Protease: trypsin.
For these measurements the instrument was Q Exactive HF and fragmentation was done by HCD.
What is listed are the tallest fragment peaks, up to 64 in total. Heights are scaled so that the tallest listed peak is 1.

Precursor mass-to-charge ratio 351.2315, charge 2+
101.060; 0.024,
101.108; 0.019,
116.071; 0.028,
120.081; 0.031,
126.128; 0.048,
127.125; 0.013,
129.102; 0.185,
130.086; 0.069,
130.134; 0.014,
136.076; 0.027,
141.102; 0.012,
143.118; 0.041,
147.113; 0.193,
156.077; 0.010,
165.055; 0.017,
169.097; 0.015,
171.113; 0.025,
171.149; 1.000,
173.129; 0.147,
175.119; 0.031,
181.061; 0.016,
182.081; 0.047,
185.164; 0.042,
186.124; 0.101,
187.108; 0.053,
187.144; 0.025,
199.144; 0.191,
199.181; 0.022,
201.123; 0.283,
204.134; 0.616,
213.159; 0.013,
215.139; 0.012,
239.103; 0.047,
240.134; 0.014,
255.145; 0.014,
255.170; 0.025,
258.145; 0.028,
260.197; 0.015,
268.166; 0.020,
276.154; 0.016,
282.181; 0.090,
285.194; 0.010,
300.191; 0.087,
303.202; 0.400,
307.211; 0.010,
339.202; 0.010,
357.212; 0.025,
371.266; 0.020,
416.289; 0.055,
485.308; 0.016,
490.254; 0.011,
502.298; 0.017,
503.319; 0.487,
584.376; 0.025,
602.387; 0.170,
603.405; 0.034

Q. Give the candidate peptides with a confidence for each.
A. VVSLVGK (high)

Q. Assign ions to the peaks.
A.
y1 147.11
y2 204.13
y3 303.20
y4 416.29
y5 503.32
y6 602.39
b2 199.14
y1-H2O 129.10
y1-NH3 130.09
y2-H2O 186.12
y2-NH3 187.11
y3-H2O 285.19
y5-H2O 485.31
y6-H2O 584.38
b3-H2O 268.17
a2 171.15
SL-CO internal 173.13
LV-CO internal 185.16
SL internal 201.12
LV internal 213.16
VSL-H2O internal 282.18
VSL internal 300.19
SLVG internal 357.21
imm(K) 101.11